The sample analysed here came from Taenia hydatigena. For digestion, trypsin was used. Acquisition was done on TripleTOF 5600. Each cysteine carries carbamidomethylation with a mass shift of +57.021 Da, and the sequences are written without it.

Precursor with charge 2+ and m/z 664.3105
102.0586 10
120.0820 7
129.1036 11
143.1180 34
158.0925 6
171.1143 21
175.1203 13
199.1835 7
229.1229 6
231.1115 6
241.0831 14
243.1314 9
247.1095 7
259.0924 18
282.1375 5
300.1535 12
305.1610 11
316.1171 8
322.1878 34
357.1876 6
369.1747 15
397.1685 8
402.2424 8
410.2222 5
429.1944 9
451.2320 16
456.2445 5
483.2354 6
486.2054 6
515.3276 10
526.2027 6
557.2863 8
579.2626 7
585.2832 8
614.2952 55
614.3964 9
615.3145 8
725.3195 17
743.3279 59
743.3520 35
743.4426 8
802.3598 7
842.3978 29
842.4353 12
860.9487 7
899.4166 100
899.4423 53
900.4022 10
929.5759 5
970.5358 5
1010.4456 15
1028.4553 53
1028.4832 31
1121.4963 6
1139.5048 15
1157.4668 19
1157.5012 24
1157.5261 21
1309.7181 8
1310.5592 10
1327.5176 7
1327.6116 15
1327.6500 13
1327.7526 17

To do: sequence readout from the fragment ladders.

Converting the precursor at m/z 664.3105 (2+) to neutral mass gives 1326.606 Da.

y series, reading in from the C-terminus, initial value water plus a proton (19.018):
y1 175.1203: +156.1025 = R
y2 322.1878: +147.0675 = F
y3 451.2320: +129.0442 = E
y4 614.2952: +163.0632 = Y
y5 743.3279: +129.0327 = E
y6 842.3978: +99.0699 = V
y7 899.4166: +57.0188 = G
y8 1028.4553: +129.0387 = E
y9 1157.5012: +129.0459 = E
Interval from the last y ion to the full peptide (MH+): 170.11 = a gap (could be A + V, or G + L/I, in either order)

b series, N-terminal residue first, counted from a proton (1.007):
b2 171.1143: +170.1070 = a gap (could be A + V, or G + L/I, in either order)
b3 300.1535: +129.0392 = E
b4 429.1944: +129.0409 = E
b(n) 585.2832: +156.0888 = a gap (could be R, or G + V, in either order)

That gives [170.1070]EEGVEYEFR; these steps do not settle the rest.

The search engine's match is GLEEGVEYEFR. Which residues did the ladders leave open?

170.1070 Da is GL, whose residues add up to 170.106.
Its calculated mass is 1326.609 Da, and the precursor gives 1326.606.

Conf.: 99%
Matched peaks: Imm-F (120.0820), a2 (143.1180), y1-NH3 (158.0925), b2 (171.1143), y1 (175.1203), LE internal (243.1314), EE internal (259.0924), b3-H2O (282.1375), b3 (300.1535), y2-NH3 (305.1610), y2 (322.1878), b4 (429.1944), y3 (451.2320), a6 (557.2863), y9++ (579.2626), b6 (585.2832), y4 (614.2952), y5-H2O (725.3195), y5 (743.3279), y6 (842.3978), y7 (899.4166), y8-H2O (1010.4456), y8 (1028.4553), y9-H2O (1139.5048), y9 (1157.5012), precursor (1327.6116)